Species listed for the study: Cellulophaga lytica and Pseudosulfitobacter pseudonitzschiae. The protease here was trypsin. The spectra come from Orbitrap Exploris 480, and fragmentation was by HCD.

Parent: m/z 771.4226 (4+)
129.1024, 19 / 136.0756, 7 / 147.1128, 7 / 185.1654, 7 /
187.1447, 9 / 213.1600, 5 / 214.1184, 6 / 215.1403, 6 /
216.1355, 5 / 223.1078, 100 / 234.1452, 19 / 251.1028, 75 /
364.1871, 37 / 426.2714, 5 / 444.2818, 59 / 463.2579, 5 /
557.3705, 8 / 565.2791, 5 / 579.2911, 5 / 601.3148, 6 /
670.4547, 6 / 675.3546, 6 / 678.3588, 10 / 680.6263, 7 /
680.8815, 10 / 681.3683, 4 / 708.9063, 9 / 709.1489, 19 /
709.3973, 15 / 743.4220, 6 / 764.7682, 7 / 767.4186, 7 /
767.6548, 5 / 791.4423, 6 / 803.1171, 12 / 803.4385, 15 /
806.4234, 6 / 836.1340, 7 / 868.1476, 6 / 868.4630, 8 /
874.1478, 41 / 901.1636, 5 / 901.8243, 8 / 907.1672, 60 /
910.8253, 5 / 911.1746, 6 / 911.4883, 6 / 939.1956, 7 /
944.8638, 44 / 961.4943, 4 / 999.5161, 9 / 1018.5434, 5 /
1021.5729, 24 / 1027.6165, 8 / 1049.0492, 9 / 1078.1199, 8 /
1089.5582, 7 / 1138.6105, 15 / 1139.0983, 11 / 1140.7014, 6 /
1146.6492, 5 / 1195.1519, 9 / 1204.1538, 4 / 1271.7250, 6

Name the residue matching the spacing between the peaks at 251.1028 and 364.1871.
The gap amounts to 113.0843; the matching residue is leucine or isoleucine (L/I) at residue mass 113.0841.

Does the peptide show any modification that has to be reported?
No modification to report.

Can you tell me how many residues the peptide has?
The peptide has 28 residues.

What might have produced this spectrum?
SYIVNVDHIGAVNSKDVMINDKLIPISK
P(correct): 99%

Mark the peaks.
129.1024 [y1-H2O]; 136.0756 [imm(Y)]; 147.1128 [y1]; 185.1654 [int. IV-CO]; 213.1600 [int. IV]; 214.1184 [int. VN]; 216.1355 [y2-H2O]; 223.1078 [a2]; 234.1452 [y2]; 251.1028 [b2]; 364.1871 [b3]; 426.2714 [y4-H2O]; 444.2818 [y4]; 463.2579 [b4]; 557.3705 [y5]; 670.4547 [y6]; 680.6263 [y25^4]; 680.8815 [y25^4 M+1]; 743.4220 [y13^2]; 764.7682 [y21^3]; 803.1171 [y22^3]; 836.1340 [y23^3]; 874.1478 [y24^3]; 907.1672 [y25^3]; 944.8638 [y26^3]; 1021.5729 [y19^2]; 1027.6165 [y9]; 1078.1199 [y20^2]; 1140.7014 [y10]; 1146.6492 [y21^2]; 1195.1519 [y22-H2O^2]; 1204.1538 [y22^2]; 1271.7250 [y11]